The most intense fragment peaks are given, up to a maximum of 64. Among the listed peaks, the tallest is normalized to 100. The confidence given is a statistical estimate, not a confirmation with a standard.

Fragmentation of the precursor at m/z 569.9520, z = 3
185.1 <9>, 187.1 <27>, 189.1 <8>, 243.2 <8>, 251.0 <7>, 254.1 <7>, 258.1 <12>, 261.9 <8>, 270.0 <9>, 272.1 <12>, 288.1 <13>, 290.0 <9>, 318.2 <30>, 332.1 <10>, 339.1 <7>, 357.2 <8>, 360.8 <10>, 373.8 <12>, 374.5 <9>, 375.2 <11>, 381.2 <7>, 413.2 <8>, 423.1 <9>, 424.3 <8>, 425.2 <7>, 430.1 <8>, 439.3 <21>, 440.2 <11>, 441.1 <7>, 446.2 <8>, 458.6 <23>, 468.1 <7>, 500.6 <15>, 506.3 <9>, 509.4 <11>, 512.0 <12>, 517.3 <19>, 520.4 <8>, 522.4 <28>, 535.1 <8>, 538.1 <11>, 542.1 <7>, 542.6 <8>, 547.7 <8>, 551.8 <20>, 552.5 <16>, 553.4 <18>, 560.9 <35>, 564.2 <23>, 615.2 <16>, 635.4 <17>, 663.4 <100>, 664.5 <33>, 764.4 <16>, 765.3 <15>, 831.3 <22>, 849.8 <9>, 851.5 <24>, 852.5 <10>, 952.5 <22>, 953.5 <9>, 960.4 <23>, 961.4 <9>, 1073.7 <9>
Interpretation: LRDHLLESEDSHTR, secure, 99%
Error: +0.3 ppm; Matched intensity: 27%; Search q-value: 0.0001; Source protein: Thyroid hormone receptor interactor 11 (Trip11, B2RY51); Residues: 1581-1594; Neutral mass: 1706.834 Da
Annotation: 413.2 y3, 615.2 y5, 831.3 y7, 960.4 y8, 1073.7 y9, 270.0 b2, 522.4 b4, 261.9 b4(2+), 635.4 b5, 318.2 b5(2+), 439.3 b7(2+), 547.7 b9(2+), 258.1 y2-H2O, 430.1 b7-H2O(2+), 357.2 a3, 564.2 precursor-H2O(3+), 961.4 y8 isotope

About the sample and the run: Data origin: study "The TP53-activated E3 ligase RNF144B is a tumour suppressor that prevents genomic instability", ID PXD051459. Sampled organism(s): Mus musculus. Sample details: material: oncogene-expressing (E1A, HRas G12V) mouse embryonic fibroblasts; genotype: control shRNA (Renilla); medium: DMEM with 10% FBS. Proteins were proteolysed with trypsin. Instrument and fragmentation method: Orbitrap Eclipse, HCD. Fragment tolerance: 0.5 m/z.